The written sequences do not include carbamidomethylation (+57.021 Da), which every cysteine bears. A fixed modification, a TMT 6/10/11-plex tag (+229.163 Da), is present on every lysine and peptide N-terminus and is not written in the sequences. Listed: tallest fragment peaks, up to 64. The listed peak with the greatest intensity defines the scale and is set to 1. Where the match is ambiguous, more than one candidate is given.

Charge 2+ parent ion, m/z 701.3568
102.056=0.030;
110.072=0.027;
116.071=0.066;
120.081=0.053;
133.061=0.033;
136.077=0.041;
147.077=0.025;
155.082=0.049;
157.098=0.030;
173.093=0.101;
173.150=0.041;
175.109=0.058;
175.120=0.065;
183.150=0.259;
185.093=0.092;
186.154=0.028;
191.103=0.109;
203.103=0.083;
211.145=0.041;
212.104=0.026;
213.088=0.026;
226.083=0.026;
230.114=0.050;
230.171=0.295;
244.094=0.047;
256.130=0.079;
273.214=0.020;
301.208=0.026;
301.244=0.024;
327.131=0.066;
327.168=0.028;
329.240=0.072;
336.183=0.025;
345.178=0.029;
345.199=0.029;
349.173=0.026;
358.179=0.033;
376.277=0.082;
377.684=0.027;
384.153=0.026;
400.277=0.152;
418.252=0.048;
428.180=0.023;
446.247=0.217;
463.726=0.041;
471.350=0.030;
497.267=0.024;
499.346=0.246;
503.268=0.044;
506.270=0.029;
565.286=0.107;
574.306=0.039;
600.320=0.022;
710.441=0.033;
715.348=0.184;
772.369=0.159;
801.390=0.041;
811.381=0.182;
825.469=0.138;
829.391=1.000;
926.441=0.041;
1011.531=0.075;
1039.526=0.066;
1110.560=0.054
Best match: SEPGDGGPIATTA
Est. probability: 0.99
Modifications: only the fixed ones; Monoisotopic mass: 1400.6986 Da; Matched intensity: 63%; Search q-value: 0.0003; Protein: Ribosomal RNA small subunit methyltransferase H (rsmH, Q0K6L6); Organism: Cupriavidus necator; Measured neutral mass: 1400.699 Da
Peak identities:
102.056,imm. E
155.082,int(PG)
173.093,y(2)-H2O
175.109,int(TT-CO)
183.150,int(PI-CO)
185.093,int(TT-H2O)
191.103,y(2)
203.103,int(TT)
211.145,int(PI)
212.104,int(GGP)
230.171,tag ion
327.131,int(PGDG)
345.178,y(4)-H2O
384.153,int(PGDGG)
418.252,a(2)
446.247,b(2)
600.320,b(4)
715.348,b(5)
772.369,b(6)
801.390,a(7)
811.381,b(7)-H2O
829.391,b(7)
926.441,b(8)
1011.531,a(9)
1039.526,b(9)
1110.560,b(10)

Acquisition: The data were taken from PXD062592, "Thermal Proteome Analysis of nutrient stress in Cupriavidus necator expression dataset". Sample from Cupriavidus necator H16. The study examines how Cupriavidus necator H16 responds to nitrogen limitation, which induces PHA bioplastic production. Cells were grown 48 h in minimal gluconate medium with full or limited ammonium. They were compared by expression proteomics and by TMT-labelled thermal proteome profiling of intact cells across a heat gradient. For digestion, trypsin was used. These spectra were measured on Q Exactive. Where isotope peaks gave a fragment's charge, it was converted to its singly charged m/z.